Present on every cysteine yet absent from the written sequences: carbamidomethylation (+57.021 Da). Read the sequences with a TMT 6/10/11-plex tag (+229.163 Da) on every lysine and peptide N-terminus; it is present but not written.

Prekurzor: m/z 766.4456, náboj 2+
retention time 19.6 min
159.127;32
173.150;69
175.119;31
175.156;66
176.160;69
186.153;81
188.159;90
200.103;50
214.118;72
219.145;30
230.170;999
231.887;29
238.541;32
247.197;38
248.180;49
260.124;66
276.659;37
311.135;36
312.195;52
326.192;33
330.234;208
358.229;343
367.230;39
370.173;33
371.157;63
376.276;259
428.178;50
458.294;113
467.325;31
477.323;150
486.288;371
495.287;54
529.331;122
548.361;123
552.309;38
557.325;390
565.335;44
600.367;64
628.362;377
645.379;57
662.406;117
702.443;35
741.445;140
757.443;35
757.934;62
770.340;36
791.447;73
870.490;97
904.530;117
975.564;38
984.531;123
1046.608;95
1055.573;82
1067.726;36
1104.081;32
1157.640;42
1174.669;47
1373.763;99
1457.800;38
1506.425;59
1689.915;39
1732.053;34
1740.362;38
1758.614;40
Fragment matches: 376.28 y1; 477.32 y2; 548.36 y3; 662.41 y4; 791.45 y5; 904.53 y6; 975.56 y7; 1046.61 y8; 1174.67 y9; 358.23 b1; 486.29 b2; 557.33 b3; 628.36 b4; 741.45 b5; 870.49 b6; 984.53 b7; 1055.57 b8; 645.38 y4-NH3; 1157.64 y9-NH3; 330.23 a1; 458.29 a2; 529.33 a3; 600.37 a4; 757.44 precursor-H2O 2+; 757.93 precursor-NH3 2+; 200.10 internal QA; 230.17 whole tag
Candidate sequences:
1) QQAALENATK [99%]
Modified residues: only the fixed ones; Precursor mass error: -0.3 ppm; Bond coverage: 9 of 9; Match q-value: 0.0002; Organism: Rattus norvegicus; Precursor neutral mass: 1530.877 Da; Order not fixed by the main ion series: none

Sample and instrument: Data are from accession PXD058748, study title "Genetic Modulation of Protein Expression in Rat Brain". In terms of species, the sample is from Rattus norvegicus. Sample details: material: whole brain. Protein digestion was performed with trypsin. The instrument was Orbitrap Fusion, and the fragmentation method was HCD.